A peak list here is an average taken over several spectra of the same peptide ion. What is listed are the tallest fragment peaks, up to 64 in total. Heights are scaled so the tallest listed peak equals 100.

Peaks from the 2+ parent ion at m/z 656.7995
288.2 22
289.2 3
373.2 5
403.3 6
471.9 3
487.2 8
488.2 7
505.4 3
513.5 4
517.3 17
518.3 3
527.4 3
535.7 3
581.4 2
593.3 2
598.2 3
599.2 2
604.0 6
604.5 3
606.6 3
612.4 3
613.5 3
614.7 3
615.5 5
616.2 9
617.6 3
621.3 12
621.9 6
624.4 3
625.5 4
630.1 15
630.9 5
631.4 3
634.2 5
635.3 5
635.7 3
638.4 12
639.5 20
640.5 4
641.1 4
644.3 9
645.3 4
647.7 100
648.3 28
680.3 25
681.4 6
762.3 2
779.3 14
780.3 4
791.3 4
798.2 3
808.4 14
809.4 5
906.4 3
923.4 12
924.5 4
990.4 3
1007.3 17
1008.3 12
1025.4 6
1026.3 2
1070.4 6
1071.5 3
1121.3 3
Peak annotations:
p-H2O(2+) 647.7
y5 680.3
y2 288.2
y4 517.3
b8-H2O 1007.3
y6 808.4
b6-NH3 779.3
b8-H2O 13C 1008.3
y7 923.4
b5-NH3 616.2
b4-H2O 487.2
y8 1070.4
y5 13C 681.4
y3 403.3
b8 1025.4
b3-NH3 373.2
y6 13C 809.4
b6-NH3 13C 780.3
y7 13C 924.5
y4 13C 518.3
y8(2+) 535.7
y8 13C 1071.5
y7-NH3 906.4
b8 13C 1026.3
Ranking:
1. QNFDQYNDLR [99%]
Elemental formula: C56H81N17O20; Theoretical neutral mass: 1311.5844 Da; Explained intensity: 59%; Cleavages seen: 7 of 9; From protein: Methionine aminopeptidase 2 (fma2, O60085); Position in protein: 109-118; Organism: Schizosaccharomyces pombe; Residues whose order the peaks leave open: Q1-N2, L9-R10

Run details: The sample derives from Schizosaccharomyces pombe. The peptide ions were fragmented by CID. Fragment m/z values are accurate only to about 0.5.